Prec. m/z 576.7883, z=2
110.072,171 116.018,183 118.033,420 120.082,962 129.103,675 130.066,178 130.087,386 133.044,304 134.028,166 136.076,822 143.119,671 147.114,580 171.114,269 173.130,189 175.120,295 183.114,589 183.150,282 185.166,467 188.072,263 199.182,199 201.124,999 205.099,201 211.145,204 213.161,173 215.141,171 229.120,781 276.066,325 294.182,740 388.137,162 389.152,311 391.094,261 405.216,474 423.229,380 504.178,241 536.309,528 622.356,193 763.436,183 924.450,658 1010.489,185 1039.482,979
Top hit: IDC(+57.02)N(+0.98)LLEFK (99%)
Modified residues: carbamidomethylation on C3 and deamidation on N4 | Calculated mass: 1151.5533 Da | Mass error: +7.6 ppm | Intensity explained: 59% | Bonds covered: 8 of 8 | Protein match: V-type proton ATPase subunit C 1 (ATP6V1C1, P21283) | Taxon: Homo sapiens | Order not shown by the fragments: none
Ion assignments: 120.082 is Imm-F, 129.103 is y1-H2O, 130.087 is y1-NH3, 133.044 is Imm-C(cam), 147.114 is y1, 201.124 is a2, 229.120 is b2, 276.066 is internal-DC(+57.02), 294.182 is y2, 389.152 is b3, 391.094 is internal-DC(+57.02)N(+0.98), 405.216 is y3-H2O, 423.229 is y3, 504.178 is b4, 536.309 is y4, 924.450 is y7, 1039.482 is y8

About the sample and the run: Species of origin: Homo sapiens. Sample details: method: Q Exactive, LC-MS/MS. Enzymatic digestion was performed using trypsin. Ion dissociation was performed by HCD.